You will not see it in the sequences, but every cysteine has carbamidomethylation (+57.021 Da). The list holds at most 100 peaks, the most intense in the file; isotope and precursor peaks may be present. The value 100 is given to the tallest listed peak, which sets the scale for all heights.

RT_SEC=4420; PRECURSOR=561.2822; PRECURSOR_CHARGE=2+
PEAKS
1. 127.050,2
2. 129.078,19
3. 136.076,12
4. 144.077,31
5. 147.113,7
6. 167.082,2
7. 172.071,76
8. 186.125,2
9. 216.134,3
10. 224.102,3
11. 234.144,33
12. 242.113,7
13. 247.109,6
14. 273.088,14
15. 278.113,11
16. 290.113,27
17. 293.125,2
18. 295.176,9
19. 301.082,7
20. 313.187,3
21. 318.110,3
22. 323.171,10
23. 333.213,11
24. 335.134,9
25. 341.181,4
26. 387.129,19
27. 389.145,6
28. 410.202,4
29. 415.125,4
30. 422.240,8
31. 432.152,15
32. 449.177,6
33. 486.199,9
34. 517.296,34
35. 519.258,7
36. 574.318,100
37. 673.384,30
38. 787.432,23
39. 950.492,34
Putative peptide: (carb)-QYNVGPSVSK [fairly confident, 85%]
Mods: carbamylation on the N-terminus | Calculated monoisotopic mass: 1120.5513 Da | Explained intensity: 74% | Bond coverage: 8 of 9 | Protein: Fibronectin (FN1, P02751) | Position in protein: 1041-1050 | Taxon: Homo sapiens
Annotation:
mz,ion
147.113,y1+
234.144,y2+
333.213,y3+
517.296,y5+
574.318,y6+
673.384,y7+
787.432,y8+
950.492,y9+
172.071,b1+
335.134,b2+
449.177,b3+
216.134,y2-H2O+
318.110,b2-NH3+
432.152,b3-NH3+
144.077,a1+
224.102,int. GPS-H2O
242.113,int. GPS
278.113,int. YN
341.181,int. VGPS
136.076,imm Y

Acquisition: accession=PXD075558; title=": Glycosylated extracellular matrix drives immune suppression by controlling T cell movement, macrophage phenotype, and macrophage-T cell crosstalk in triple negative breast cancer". Sampled organism(s): Homo sapiens. Cleavage enzyme: trypsin. The instrument used was Q Exactive.